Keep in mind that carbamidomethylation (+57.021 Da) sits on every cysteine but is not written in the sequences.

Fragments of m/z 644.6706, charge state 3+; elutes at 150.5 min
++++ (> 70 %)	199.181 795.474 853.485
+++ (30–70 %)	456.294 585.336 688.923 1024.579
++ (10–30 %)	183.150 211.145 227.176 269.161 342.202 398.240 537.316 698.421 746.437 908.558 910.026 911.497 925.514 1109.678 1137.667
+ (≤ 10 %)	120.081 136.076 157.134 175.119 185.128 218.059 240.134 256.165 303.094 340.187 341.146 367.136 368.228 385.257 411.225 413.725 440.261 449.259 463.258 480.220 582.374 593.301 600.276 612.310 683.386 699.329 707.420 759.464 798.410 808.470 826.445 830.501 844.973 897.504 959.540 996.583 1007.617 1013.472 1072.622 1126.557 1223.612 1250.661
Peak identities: 1126.557 y(9), 1223.612 y(10) +P, 612.310 y(10)++, 185.128 b(2) +LA, 256.165 b(3) +A, 157.134 a(2), 136.076 imm Y
Matches:
1) LAALPENPPAIDWAYYK, 90%
Calculated monoisotopic mass: 1930.9829 Da
Precursor error: +3.7 ppm
Matched intensity: 3%
Precursor neutral mass: 1930.990 Da
Order not shown by the fragments: L1-A2, L4-N7, P9-K17
Apparently also in the isolation window: LLDVDNRVVLPIEAPIR (3+, m/z 644.72): 175.119 y(1), 227.176 b(2), 342.202 b(3), 385.257 y(3), 456.294 y(4), 585.336 y(5), 698.421 y(6), 795.474 y(7), 826.445 b(7), 908.558 y(8), 925.514 b(8), 1024.579 b(9), 1137.667 b(10)

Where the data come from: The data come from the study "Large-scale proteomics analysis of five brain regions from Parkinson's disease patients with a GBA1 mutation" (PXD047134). Sample source (organism): Homo sapiens. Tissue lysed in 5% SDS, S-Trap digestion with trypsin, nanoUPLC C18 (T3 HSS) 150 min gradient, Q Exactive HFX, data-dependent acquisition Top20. Sample conditions: material: brain tissue; clinical group: idiopathic Parkinson's disease. enzyme=trypsin. These are HCD spectra.